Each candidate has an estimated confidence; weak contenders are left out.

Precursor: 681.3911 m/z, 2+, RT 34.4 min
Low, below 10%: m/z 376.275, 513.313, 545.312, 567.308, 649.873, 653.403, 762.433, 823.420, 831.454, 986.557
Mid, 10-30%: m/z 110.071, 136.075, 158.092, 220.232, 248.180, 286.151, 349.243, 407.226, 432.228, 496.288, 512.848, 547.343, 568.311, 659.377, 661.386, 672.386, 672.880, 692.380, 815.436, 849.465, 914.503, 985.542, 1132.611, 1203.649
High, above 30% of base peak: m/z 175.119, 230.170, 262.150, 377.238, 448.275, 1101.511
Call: [TMT6plex]-FAVNTSPLAGR (prob. 99%)
Modified residues: a TMT 6/10/11-plex tag on the N-terminus; Theoretical neutral mass: 1360.7666 Da; Error: +0.8 ppm; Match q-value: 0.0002; Protein: Large ribosomal subunit assembly factor BipA (typA, A0A6P1ZH34); Residues: 311-321; Observed mass: 1360.768 Da; Stretches of unproven order: P7-G10
Fragment ions: whole tag 230.170, y1 175.119, b1 377.238, b2 448.275, y10 985.542, b6 849.465, precursor-NH3++ 672.880, y8 815.436, b3 547.343, y9 914.503, a1 349.243, y1-NH3 158.092, precursor-H2O++ 672.386, b4 661.386, y3-NH3 286.151, y5-NH3 496.288, y5 513.313, b5 762.433, b6-H2O 831.454

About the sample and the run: The origin of the sample is Oceanidesulfovibrio marinus. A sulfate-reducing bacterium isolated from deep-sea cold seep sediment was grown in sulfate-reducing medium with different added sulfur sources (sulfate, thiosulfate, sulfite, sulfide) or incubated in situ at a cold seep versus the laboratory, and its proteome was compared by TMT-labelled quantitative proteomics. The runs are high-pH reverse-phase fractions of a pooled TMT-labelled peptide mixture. Digestion enzyme: trypsin. The spectra come from Q Exactive Plus, and fragmentation was by HCD.